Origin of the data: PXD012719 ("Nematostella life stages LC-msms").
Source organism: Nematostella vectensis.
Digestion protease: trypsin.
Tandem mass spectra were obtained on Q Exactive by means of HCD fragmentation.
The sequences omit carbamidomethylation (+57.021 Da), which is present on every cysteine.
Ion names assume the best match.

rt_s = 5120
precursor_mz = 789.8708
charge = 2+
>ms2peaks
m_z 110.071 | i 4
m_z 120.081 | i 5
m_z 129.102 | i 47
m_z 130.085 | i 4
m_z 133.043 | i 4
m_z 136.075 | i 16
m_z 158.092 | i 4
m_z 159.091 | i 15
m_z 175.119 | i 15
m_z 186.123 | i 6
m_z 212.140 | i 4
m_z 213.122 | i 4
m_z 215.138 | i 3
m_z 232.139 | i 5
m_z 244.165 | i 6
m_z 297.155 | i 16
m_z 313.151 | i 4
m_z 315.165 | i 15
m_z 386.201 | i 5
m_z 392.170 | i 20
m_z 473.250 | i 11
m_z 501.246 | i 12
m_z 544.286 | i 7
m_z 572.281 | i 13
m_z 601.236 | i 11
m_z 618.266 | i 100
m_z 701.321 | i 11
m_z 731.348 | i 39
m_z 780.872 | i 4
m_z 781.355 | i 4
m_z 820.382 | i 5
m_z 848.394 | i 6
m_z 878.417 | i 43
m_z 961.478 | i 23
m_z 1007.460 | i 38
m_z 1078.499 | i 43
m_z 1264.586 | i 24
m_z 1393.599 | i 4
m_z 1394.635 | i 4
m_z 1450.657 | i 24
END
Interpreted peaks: 175.119 y1+ +R; 232.139 y2+ +G; 392.170 y3+ +C; 618.266 y5+ +PE; 731.348 y6+ +L; 878.417 y7+ +F; 1007.460 y8+ +E; 1078.499 y9+ +A; 1264.586 y10+ +W; 1450.657 y12+ +GE; 186.123 b2+ +KG; 315.165 b3+ +E; 501.246 b4+ +W; 572.281 b5+ +A; 701.321 b6+ +E; 848.394 b7+ +F; 961.478 b8+ +L; 158.092 y1-NH3+; 601.236 y5-NH3+; 297.155 b3-H2O+; 473.250 a4+; 544.286 a5+; 780.872 precursor-H2O++; 781.355 precursor-NH3++; 120.081 imm F; 133.043 imm C(cam); 159.091 imm W
Assignment: KGEWAEFLPECGR (confidence 99%)
Bonds covered: 11 of 12 | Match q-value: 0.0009 | Precursor neutral mass: 1577.727 Da